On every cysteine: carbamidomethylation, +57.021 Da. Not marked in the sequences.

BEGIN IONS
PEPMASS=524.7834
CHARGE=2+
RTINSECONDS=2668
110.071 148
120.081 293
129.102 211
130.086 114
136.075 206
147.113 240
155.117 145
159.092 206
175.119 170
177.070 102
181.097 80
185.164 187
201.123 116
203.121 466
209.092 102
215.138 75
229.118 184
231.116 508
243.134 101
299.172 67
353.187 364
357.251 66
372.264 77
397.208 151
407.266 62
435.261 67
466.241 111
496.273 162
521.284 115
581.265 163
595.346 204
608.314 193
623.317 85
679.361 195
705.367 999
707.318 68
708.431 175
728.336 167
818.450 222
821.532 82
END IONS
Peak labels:
| m/z | ion |
|---|---|
| 175.119 | y1 |
| 521.284 | y5 |
| 608.314 | y6 |
| 705.367 | y7 |
| 353.187 | y7²⁺ |
| 818.450 | y8 |
| 231.116 | b2 |
| 466.241 | y9-H2O²⁺ |
| 203.121 | a2 |
| 120.081 | Imm-F |
Possible peptides:
  VMLPSGAAFR - 99%
Elemental formula: C47H77N13O12S
Matched intensity: 46%
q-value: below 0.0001
From protein: CXXC-type zinc finger protein 5 (Cxxc5, Q91WA4)
Location: 305-314
Species: Mus musculus
Precursor neutral mass: 1047.552 Da
Order not fixed by the main ion series: V1-M2, G6-F9

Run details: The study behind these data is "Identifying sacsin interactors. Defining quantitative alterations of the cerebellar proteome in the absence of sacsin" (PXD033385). Organisms in this study: Homo sapiens and Mus musculus. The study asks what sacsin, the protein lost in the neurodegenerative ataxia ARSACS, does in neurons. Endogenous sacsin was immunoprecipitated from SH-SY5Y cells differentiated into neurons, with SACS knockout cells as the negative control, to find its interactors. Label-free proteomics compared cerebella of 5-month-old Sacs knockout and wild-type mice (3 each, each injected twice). Sample details: strain: C57BL/6; material: cerebellum; genotype: wild type; extract: whole tissue lysate (8 M urea); method: Orbitrap Exploris 480. The protease here was trypsin. How were the ions fragmented? By HCD.